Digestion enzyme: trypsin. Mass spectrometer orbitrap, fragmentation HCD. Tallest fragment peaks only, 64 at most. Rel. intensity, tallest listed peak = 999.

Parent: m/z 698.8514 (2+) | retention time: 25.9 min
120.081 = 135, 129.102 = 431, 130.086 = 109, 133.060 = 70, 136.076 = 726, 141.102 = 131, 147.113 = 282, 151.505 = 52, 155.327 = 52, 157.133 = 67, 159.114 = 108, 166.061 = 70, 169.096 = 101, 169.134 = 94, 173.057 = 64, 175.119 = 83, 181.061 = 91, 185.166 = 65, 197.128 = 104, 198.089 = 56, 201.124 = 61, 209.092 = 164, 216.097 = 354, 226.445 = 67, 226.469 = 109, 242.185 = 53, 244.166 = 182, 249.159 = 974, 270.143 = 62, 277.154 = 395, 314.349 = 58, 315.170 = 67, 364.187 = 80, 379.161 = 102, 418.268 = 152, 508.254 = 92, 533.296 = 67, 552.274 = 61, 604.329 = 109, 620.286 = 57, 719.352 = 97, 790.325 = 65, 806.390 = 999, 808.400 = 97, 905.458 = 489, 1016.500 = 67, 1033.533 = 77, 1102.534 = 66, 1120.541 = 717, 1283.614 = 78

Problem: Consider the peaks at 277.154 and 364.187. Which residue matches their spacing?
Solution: The spacing comes out at 87.033. That corresponds to serine (S), residue mass 87.032.

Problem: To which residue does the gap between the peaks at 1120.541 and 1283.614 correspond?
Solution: Delta = 163.073; match: tyrosine (Y) (residue mass 163.063).

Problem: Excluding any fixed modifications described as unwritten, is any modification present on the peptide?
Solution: No.

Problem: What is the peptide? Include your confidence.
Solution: LYSQVSDADSALK
Probability correct: 0.99

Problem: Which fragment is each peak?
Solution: y1 = 147.11, y4 = 418.27, y5 = 533.30, y6 = 604.33, y7 = 719.35, y8 = 806.39, y9 = 905.46, y10 = 1033.53, y11 = 1120.54, y12 = 1283.61, b2 = 277.15, b3 = 364.19, y1-H2O = 129.10, y1-NH3 = 130.09, y2-H2O = 242.19, y10-NH3 = 1016.50, y10-H2O++ = 508.25, y11-H2O = 1102.53, y11-NH3++ = 552.27, a2 = 249.16, SQ-H2O internal = 198.09, SQ internal = 216.10, YSQ internal = 379.16, immonium Y = 136.08

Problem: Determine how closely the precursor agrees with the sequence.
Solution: Calculated m/z: 698.8514; error: +0.1 ppm.

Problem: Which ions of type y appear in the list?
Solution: y1, y4, y5, y6, y7, y8, y9, y10, y11 and y12.